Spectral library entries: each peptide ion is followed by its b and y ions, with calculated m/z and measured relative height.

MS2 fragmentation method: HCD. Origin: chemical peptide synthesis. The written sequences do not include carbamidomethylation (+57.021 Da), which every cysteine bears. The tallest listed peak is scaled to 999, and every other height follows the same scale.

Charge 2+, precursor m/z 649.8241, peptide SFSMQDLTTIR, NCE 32
	1064.54 (999) y_9
	846.47 (925) y_7
	718.41 (786) y_6
	235.11 (660) b_2
	603.38 (497) y_5
	322.14 (495) b_3
	490.30 (417) y_4
	977.51 (372) y_8
	389.25 (239) y_3
	175.12 (230) y_1
	288.20 (88) y_2
	489.26 (68) y_8^2+
	423.74 (52) y_7^2+
	453.18 (20) b_4
	696.27 (15) b_6
	581.24 (13) b_5
	532.77 (10) y_9^2+
	606.31 (9) y_10^2+
	1211.61 (5) y_10

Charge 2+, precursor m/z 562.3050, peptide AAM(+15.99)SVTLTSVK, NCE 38
	648.39 (999) y_6
	834.49 (820) y_8
	434.26 (599) y_4
	143.08 (453) b_2
	333.21 (450) y_3
	147.11 (373) y_1
	747.46 (358) y_7
	547.34 (341) y_5
	290.12 (258) b_3
	246.18 (181) y_2
	981.53 (76) y_9
	377.15 (51) b_4
	491.27 (13) y_9^2+

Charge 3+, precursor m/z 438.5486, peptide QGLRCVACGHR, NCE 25
	529.23 (999) y_4
	600.27 (674) y_5
	593.29 (478) y_10^2+
	369.20 (445) y_3
	265.12 (236) y_4^2+
	175.12 (199) y_1
	564.78 (149) y_9^2+
	300.64 (129) y_5^2+
	508.24 (86) y_8^2+
	312.18 (59) y_2
	785.41 (54) b_7
	357.69 (49) b_6^2+
	393.21 (43) b_7^2+
	699.34 (41) y_6
	714.37 (39) b_6
	185.10 (32) y_3^2+
	455.27 (26) b_4
	299.17 (25) b_3
	615.30 (24) b_5
	350.17 (22) y_6^2+
	186.09 (21) b_2
	570.26 (18) b_10^2+
	156.59 (15) y_2^2+